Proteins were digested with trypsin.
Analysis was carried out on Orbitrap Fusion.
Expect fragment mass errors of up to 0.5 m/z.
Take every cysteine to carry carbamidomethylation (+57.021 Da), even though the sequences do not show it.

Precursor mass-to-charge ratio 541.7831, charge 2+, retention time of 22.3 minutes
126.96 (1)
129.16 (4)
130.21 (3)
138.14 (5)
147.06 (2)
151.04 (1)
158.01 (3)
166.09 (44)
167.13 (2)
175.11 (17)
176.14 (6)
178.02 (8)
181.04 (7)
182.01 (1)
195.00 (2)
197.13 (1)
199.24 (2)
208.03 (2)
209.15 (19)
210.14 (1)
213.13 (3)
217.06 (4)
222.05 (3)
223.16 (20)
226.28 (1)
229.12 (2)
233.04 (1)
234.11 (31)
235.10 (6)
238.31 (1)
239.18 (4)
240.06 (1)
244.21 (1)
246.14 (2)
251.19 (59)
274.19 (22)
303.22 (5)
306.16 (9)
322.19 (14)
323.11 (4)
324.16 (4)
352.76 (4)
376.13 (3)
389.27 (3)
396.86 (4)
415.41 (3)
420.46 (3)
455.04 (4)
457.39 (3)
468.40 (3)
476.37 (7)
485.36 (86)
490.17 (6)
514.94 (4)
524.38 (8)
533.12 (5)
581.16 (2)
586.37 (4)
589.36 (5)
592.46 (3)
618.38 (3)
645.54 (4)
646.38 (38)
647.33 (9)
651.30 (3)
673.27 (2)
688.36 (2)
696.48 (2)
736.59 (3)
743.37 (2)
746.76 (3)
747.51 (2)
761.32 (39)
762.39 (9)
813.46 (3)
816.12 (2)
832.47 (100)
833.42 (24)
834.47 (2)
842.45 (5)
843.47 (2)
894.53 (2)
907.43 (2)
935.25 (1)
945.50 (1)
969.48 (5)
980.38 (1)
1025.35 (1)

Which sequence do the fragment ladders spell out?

The precursor is at m/z 541.7831, its charge is 2+, and its neutral mass is 1081.552 Da.

From a start of water plus a proton (19.018), the y ions read from the C-terminal end:
y1 175.11: +156.09 = R
y2 274.19: +99.08 = V
y 589.36: +315.17 = tentatively E + W, order unknown
y 646.38: +57.02 = G
y 761.32: +114.94 = D
y 832.47: +71.15 = A
y 969.48: +137.01 = H
Remaining mass between the last y ion and MH+: 113.08 = L/I

b series, reading in from the N-terminus, initial value a proton (1.007):
b2 251.19: +250.18 = tentatively H + L/I, or S + Y, order unknown
b3 322.19: +71.00 = A

Reading, N- to C-terminus: LHADG[315.17]VR (unresolved stretches are given as masses). Mass does not tell L from I, so L stands for either.

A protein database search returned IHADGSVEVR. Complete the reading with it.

315.17 Da is SVE, whose residues add up to 315.143.
Total: 1081.552 Da calculated, 1081.552 Da from the precursor.

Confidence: very strong, 99%
Assigned peaks: 175.11 = y1, 274.19 = y2, 589.36 = y5, 646.38 = y6, 761.32 = y7, 832.47 = y8, 969.48 = y9, 485.36 = y9++, 251.19 = b2, 322.19 = b3, 743.37 = y7-H2O, 223.16 = a2, 647.33 = y6 isotope, 762.39 = y7 isotope, 833.42 = y8 isotope